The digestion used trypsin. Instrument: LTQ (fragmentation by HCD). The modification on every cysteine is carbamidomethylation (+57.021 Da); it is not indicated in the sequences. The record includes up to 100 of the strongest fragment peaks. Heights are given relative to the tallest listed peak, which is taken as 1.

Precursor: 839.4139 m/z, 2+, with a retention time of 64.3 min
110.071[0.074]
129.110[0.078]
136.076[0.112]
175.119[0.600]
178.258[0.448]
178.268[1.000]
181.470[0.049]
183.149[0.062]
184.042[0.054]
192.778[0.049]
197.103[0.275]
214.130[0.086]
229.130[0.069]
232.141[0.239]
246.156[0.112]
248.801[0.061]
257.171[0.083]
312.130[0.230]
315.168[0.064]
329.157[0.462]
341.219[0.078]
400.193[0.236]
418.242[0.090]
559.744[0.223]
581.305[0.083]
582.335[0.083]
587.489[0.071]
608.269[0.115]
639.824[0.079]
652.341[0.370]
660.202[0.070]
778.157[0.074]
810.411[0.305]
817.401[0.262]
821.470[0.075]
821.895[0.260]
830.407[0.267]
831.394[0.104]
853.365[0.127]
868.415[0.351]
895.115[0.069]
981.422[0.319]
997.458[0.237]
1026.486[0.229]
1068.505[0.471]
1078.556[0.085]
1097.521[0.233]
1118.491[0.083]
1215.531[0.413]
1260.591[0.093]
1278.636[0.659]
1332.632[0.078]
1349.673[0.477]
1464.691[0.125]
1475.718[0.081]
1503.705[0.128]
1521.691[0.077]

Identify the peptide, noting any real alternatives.
GRDAPIAESEAYATAR - very strong, 99%

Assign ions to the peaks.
{"y1+": 175.119, "y2+": 246.156, "y4+": 418.242, "y5+": 581.305, "y6+": 652.341, "y8+": 868.415, "y9+": 997.458, "y10+": 1068.505, "y12+": 1278.636, "y12++": 639.824, "y13+": 1349.673, "y14+": 1464.691, "b2+": 214.130, "b3+": 329.157, "b4+": 400.193, "b8+": 810.411, "b10+": 1026.486, "b11+": 1097.521, "b12+": 1260.591, "b15+": 1503.705, "y2-NH3+": 229.130, "y13-NH3+": 1332.632, "b2-NH3+": 197.103, "b3-NH3+": 312.130, "a15+": 1475.718, "p-H2O++": 830.407, "imm(Y)": 136.076}

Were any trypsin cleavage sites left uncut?
1 altogether: after R2.

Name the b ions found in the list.
b2, b3, b4, b8, b10, b11, b12 and b15.

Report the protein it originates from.
tRNA pseudouridine synthase B (truB, Q2KDZ7), residues 274 to 289.